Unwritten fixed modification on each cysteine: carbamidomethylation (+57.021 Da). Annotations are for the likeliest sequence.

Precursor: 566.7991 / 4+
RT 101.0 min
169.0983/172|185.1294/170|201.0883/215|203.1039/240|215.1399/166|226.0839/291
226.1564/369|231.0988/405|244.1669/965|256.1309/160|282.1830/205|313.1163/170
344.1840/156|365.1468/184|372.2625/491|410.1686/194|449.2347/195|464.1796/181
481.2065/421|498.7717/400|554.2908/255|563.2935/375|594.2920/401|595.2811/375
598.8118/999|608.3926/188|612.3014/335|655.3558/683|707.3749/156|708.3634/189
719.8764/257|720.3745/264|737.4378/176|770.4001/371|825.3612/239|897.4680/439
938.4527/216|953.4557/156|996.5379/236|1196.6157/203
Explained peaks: y2 +PK 244.17; y3 +K 372.26; y5 +HV 608.39; y6 +E 737.44; y7 +C 897.47; y7^2 449.23; y8 +V 996.54; y8^2 498.77; y9^2 +E 563.29; y10 +A 1196.62; y10^2 598.81; y11^2 +L 655.36; y12^2 +E 719.88; y13^2 +T 770.40; b6 612.30; y2-18 226.16; y9-18^2 554.29; b2-18 226.08; b3-18 313.12; b4-18 410.17; b5-18 481.21; b6-18 594.29; b6-17 595.28; b7-18 707.37; b7-17 708.36; b9-17 938.45; int(PA) 169.10; int(AL) 185.13; int(AE) 201.09; int(TE-28) 203.10; int(LT) 215.14; int(TE) 231.10; int(SPA) 256.13; int(PAL) 282.18; int(LTE) 344.18; y12^2 iso1 720.37
Suggested sequence: ENSPALLTELAEVCEHVKPK
Confidence: confident, 99%
Next best: none
Elemental formula: C98H162N26O33S
Calculated mass: 2263.1518 Da
Cleavages seen: 12 of 19
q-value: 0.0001
Order taken from the database: E1-L6, H16-V17, P19-K20

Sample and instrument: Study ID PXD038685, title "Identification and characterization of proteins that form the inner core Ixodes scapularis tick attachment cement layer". Species in the dataset: Ixodes scapularis and Oryctolagus cuniculus. Sample details: extract: urea protein extract, trypsin digest. Cleaved with trypsin. The spectra were recorded on Q Exactive HF.